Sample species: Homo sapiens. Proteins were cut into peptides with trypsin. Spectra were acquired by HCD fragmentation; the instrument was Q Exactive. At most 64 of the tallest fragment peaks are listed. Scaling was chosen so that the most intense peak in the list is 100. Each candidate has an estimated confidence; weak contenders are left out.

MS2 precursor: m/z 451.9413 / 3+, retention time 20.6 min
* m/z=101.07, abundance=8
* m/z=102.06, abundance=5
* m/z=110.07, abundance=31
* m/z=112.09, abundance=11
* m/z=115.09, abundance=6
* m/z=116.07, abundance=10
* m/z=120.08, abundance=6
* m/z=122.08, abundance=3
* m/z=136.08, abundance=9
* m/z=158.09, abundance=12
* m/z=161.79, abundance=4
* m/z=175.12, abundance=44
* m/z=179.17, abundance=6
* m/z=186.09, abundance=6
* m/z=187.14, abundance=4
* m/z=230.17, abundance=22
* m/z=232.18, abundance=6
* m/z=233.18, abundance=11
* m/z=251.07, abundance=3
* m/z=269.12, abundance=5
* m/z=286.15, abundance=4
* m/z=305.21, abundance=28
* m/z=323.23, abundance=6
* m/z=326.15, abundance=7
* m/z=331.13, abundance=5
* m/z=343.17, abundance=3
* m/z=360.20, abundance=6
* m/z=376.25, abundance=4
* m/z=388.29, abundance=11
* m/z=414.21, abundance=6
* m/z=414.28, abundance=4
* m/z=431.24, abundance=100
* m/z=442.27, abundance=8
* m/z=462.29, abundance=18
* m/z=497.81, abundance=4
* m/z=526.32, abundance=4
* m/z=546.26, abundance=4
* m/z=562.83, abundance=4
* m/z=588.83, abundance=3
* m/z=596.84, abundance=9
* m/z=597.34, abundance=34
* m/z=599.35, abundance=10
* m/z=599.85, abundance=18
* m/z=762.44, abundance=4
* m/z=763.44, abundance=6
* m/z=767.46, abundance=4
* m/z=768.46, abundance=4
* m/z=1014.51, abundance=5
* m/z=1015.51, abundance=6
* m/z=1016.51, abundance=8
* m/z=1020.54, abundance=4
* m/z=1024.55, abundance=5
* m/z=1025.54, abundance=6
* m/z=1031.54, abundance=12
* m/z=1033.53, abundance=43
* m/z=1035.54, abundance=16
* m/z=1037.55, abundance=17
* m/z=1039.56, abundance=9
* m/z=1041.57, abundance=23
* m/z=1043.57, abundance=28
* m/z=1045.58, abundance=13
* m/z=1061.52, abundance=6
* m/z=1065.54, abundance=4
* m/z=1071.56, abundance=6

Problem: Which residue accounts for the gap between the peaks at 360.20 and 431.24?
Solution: The peaks are 71.04 apart, matching alanine (A) with residue mass 71.04.

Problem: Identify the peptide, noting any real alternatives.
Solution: (tmtpro)-AK(tmtpro)DAGQR (confidence 99%)

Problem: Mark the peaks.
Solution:
* 431.24 = y4
* 175.12 = y1
* 305.21 = cleaved tag
* 462.29 = b3²⁺
* 158.09 = y1-NH3
* 112.09 = Imm-R-NH3
* 101.07 = Imm-Q
* 414.21 = y4-NH3
* 360.20 = y3
* 376.25 = b1
* 546.26 = y5
* 497.81 = b4²⁺
* 286.15 = y2-NH3
* 526.32 = b5²⁺
* 343.17 = y3-NH3

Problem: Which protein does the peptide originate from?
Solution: Proliferation-associated protein 2G4 (PA2G4, Q9UQ80), residues 237 to 243.

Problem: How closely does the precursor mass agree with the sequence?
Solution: Theoretical m/z = 451.9413, thus error = -0.1 ppm.